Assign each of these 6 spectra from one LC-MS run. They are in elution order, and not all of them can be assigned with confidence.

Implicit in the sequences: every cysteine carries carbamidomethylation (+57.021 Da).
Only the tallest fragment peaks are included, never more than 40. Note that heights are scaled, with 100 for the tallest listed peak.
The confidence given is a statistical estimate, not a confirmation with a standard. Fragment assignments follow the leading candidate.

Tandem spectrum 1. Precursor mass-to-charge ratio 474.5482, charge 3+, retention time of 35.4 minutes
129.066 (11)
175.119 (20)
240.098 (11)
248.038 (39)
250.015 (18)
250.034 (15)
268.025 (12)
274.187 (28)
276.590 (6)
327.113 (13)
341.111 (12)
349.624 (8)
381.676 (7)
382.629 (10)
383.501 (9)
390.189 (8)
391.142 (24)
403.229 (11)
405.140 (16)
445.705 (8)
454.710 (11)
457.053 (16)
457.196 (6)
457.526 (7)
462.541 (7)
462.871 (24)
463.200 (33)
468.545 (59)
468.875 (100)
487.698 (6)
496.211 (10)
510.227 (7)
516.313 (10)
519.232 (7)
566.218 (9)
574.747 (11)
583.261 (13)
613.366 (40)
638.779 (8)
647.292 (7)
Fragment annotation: no assignments
Candidate: none found

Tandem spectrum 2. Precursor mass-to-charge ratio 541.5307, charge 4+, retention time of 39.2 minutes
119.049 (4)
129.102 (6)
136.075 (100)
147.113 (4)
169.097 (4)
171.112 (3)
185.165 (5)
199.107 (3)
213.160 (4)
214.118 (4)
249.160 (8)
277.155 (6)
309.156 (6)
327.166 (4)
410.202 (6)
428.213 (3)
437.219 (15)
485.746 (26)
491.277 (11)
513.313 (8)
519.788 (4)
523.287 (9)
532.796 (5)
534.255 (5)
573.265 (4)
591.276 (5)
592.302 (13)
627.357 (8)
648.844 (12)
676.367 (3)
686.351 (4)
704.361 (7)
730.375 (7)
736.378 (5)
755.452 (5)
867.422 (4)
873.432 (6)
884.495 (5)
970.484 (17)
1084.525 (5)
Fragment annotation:
147.113,y1 +K
736.378,y6
873.432,y7 +H
437.219,y7^2
970.484,y8 +P
485.746,y8^2
1084.525,y9 +N
592.302,y10^2 +V
648.844,y11^2 +L
730.375,y12^2 +Y
704.361,b7
867.422,b8 +Y
129.102,y1-18
428.213,y7-18^2
534.255,y9-17^2
523.287,b6-18
686.351,b7-18
676.367,a7
169.097,internal PA
185.165,internal LV-28
213.160,internal LV
214.118,internal VN
249.160,internal YL-28
277.155,internal YL
327.166,internal PAGT
591.276,internal PAGTTY
136.075,imm(Y)
Candidate: IPAGTTYYLVNPHD(-h2o)HQNLK [0.35]; else other [0.65]

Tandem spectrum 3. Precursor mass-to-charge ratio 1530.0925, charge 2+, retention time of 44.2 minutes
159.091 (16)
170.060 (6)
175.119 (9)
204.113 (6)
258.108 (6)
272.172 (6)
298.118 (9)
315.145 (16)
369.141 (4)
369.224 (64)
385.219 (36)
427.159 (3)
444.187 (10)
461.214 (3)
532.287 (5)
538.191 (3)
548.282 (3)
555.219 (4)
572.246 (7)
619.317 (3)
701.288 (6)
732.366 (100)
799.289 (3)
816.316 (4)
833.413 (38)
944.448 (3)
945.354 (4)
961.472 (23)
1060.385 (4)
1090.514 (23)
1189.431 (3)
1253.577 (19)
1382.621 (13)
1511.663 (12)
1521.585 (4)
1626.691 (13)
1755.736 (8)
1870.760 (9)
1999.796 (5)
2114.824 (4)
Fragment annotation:
175.119,y1 +R
272.172,y2 +P
369.224,y3 +P
532.287,y4 +Y
619.317,y5 +S
732.366,y6 +P(ox)
833.413,y7 +T
961.472,y8 +Q
1090.514,y9 +E
1253.577,y10 +Y
1382.621,y11 +E
1511.663,y12 +E
1626.691,y13 +D
1755.736,y14 +E
1870.760,y15 +D
1999.796,y16 +E
2114.824,y17 +D
315.145,b2 +WQ
444.187,b3 +E
572.246,b4 +Q
701.288,b5 +E
816.316,b6 +D
945.354,b7 +E
1060.385,b8 +D
1189.431,b9 +E
944.448,y8-17
298.118,b2-17
427.159,b3-17
555.219,b4-17
799.289,b6-17
1521.585,precursor-17^2
258.108,internal QE
159.091,imm(W)
Candidate: WQEQEDEDEDEDEEYEQTP(ox)SYPPR [0.70]; else other [0.30]

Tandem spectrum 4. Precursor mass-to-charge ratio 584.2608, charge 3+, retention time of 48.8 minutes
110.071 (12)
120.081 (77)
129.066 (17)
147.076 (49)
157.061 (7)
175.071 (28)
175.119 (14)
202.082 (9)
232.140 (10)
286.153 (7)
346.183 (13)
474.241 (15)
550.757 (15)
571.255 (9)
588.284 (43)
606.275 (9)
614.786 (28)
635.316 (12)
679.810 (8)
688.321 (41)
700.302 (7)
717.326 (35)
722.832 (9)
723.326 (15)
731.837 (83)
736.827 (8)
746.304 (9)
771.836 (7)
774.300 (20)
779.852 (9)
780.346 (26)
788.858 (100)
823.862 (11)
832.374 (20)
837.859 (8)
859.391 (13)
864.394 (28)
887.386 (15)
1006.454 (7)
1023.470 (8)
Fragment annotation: no assignments
Candidate: unassigned

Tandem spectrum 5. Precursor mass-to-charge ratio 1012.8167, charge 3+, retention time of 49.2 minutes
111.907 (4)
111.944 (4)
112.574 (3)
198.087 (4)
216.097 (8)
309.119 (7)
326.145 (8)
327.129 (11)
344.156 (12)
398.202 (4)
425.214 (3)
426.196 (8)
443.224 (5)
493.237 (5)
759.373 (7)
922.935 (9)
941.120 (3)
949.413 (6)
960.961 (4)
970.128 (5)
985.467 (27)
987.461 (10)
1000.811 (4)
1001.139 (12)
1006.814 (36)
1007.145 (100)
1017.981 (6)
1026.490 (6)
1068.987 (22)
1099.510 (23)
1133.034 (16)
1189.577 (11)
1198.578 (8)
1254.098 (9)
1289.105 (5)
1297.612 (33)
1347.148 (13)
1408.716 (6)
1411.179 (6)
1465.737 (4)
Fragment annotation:
759.373,y7
985.467,y9 +PE
493.237,y9^2
1099.510,y10 +N
1198.578,y11 +V
1408.716,y13 +PL
1465.737,y14 +G
987.461,y18^2
1068.987,y19^2 +Y
1133.034,y20^2 +K
1189.577,y21^2 +L
1254.098,y22^2 +E
1297.612,y23^2 +S
1347.148,y24^2 +V
1411.179,y25^2 +Q
941.120,y25^3
970.128,y26^3 +S
216.097,b2 +QS
344.156,b3 +Q
443.224,b4 +V
1026.490,b18^2
1289.105,y23-17^2
198.087,b2-18
326.145,b3-18
327.129,b3-17
425.214,b4-18
426.196,b4-17
960.961,b17-17^2
1017.981,b18-17^2
1006.814,precursor-18^3
1007.145,precursor-17^3
Candidate: QSQVSELKYEGNWGPLVNPESQQGSPR + a sodium ion in place of a proton (+21.982 Da) (site open) [0.90]

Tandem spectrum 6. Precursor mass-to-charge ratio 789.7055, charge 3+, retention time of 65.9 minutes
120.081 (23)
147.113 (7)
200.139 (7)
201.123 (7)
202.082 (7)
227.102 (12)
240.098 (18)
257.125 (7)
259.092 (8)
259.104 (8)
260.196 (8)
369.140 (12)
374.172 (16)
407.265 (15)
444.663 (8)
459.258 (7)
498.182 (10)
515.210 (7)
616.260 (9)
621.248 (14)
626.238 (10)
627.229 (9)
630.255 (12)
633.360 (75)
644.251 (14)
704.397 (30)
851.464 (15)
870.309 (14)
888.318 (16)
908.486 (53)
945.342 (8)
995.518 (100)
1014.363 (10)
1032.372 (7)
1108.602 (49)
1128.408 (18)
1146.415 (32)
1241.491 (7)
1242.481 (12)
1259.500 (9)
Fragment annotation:
147.113,y1 +K
260.196,y2 +L
407.265,y3 +F
633.360,y5 +PE
704.397,y6 +A
851.464,y7 +F
908.486,y8 +G
995.518,y9 +S
1108.602,y10 +L
257.125,b2 +QQ
515.210,b4 +EE
644.251,b5 +E
888.318,b7 +N(deam)E
945.342,b8 +G
1032.372,b9 +S
1146.415,b10 +N
1259.500,b11 +I
240.098,b2-17
369.140,b3-17
498.182,b4-17
626.238,b5-18
627.229,b5-17
870.309,b7-18
1014.363,b9-18
1128.408,b10-18
1241.491,b11-18
1242.481,b11-17
616.260,a5
201.123,internal LS
202.082,internal SN
227.102,internal PE
259.092,internal EE
259.104,internal GSN
374.172,internal PEF
120.081,imm(F)
Candidate: QQEEEN(deam)EGSNILSGFAPEFLK [0.90]
Mods: deamidation on N6
Elemental formula: C103H155N25O39
Intensity explained: 93%
Bonds covered: 16 of 20

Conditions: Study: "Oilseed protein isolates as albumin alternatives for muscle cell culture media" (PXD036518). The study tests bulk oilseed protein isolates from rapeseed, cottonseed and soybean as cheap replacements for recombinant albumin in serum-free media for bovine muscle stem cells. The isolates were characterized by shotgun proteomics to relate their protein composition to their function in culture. Recorded for this sample: organism: Glycine max; material: soybean protein isolate; extract: alkaline extraction, acid precipitation, soluble at pH 7.2, ultrafiltration 3 kDa. Proteolytic enzyme: trypsin. Instrument: Orbitrap Exploris 480; fragmentation: HCD.